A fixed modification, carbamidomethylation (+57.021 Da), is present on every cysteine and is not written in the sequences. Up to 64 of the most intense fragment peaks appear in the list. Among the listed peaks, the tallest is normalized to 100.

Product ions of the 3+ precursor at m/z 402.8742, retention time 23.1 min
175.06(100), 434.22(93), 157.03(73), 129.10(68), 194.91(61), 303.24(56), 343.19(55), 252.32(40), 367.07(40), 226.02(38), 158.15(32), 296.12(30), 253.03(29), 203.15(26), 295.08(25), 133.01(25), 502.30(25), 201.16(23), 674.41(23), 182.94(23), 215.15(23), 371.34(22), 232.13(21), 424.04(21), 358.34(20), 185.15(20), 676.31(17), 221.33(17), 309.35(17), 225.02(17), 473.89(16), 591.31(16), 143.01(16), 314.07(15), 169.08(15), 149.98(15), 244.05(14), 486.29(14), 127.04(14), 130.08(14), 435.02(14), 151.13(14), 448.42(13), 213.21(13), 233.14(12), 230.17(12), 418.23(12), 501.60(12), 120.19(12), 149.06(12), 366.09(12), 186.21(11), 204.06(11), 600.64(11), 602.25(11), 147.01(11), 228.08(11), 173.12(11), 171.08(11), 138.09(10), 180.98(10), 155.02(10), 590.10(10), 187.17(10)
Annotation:
* 175.06 = y1 +R
* 232.13 = y2 +G
* 303.24 = y3 +A
* 434.22 = y4 +M
* 296.12 = y6^2+ +GV
* 230.17 = b2 +KT
* 309.35 = b5^2+ +QVC
* 674.41 = b6 +G
* 215.15 = y2-NH3
* 435.02 = y4 M+1
Plausible peptides:
* KTQVCGVMAGR - 0.99
Modifications: only the fixed ones; Elemental formula: C48H87N17O15S2; Monoisotopic mass: 1205.6009 Da; Order not fixed by the main ion series: K1-T2, Q3-C5

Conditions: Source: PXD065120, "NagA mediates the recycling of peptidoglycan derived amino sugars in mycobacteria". Species: Mycolicibacterium smegmatis. Sample conditions: material: whole cells; medium: Middlebrook 7H9; time: mid-exponential phase (OD600 0.8); genotype: wild type. Proteins were digested with trypsin. Instrument for these spectra: Orbitrap Fusion. Fragment masses are of low resolution, good to about 0.5 m/z.